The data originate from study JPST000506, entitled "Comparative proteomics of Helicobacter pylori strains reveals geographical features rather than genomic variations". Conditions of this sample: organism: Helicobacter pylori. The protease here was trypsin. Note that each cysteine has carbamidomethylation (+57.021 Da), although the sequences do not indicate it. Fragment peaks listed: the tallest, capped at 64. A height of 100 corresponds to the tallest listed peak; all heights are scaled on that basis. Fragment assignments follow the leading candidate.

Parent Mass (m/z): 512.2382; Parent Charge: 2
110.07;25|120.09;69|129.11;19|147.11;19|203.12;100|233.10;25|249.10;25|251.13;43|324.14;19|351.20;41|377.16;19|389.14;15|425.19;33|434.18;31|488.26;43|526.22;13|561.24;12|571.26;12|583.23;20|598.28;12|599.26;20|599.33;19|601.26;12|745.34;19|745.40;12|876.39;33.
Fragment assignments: {"y1": 147.11, "y3": 351.20, "y4": 488.26, "y7": 876.39, "a2": 251.13}
Peptide call: FMEQHGFK, fairly confident
Mods: none; Formula: C47H66N12O12S; Bond coverage: 4 of 7; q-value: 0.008; Organism: Helicobacter pylori; Neutral mass: 1022.462 Da; Residues the ladder does not order: M2-Q4, G6-F7